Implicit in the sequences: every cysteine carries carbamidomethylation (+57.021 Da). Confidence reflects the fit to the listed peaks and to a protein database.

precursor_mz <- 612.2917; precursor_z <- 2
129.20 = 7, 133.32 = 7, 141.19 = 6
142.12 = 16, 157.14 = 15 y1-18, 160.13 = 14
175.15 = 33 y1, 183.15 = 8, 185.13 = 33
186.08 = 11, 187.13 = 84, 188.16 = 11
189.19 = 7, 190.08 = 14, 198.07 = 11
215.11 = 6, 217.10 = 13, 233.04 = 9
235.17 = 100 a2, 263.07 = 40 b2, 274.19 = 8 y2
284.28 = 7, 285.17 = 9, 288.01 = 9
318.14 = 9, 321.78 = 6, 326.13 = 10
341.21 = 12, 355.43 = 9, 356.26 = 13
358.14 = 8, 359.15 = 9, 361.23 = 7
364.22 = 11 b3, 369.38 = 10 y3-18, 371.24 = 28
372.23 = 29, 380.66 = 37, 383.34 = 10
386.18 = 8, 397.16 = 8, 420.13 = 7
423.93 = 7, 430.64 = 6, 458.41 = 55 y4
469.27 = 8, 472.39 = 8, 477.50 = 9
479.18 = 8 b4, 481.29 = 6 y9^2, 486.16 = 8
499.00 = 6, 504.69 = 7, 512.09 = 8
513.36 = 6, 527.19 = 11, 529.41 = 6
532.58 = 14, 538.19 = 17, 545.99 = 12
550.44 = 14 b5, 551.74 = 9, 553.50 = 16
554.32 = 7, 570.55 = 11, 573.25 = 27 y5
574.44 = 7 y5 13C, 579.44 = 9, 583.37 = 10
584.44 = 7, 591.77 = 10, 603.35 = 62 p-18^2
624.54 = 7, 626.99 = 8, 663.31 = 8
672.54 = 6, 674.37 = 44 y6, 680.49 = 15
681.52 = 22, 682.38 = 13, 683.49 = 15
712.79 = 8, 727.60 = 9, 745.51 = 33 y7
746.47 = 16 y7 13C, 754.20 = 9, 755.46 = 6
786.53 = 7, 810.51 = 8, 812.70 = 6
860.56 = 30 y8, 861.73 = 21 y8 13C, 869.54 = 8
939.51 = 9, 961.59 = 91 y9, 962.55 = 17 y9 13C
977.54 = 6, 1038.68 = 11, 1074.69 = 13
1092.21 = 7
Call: MMTDATDALVR, firm
Modified residues: none
Chemical formula: C49H86N14O18S2
Calculated mass: 1222.5686 Da
Mass error: +0.2 ppm
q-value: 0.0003
Protein: Phosphate-specific transport system accessory protein PhoU (phoU, A0A1S1P8I1)
Measured neutral mass: 1222.569 Da
Stretches of unproven order: A8-L9

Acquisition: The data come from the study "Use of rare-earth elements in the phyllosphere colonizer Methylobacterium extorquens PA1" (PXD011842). Organism of origin: Methylorubrum extorquens PA1. Experimental condition: strain: PA1; material: bacterial cells. Digested with trypsin. Acquisition details: instrument Orbitrap Fusion, fragmentation HCD. The fragment scans are low resolution (about ±0.5 m/z).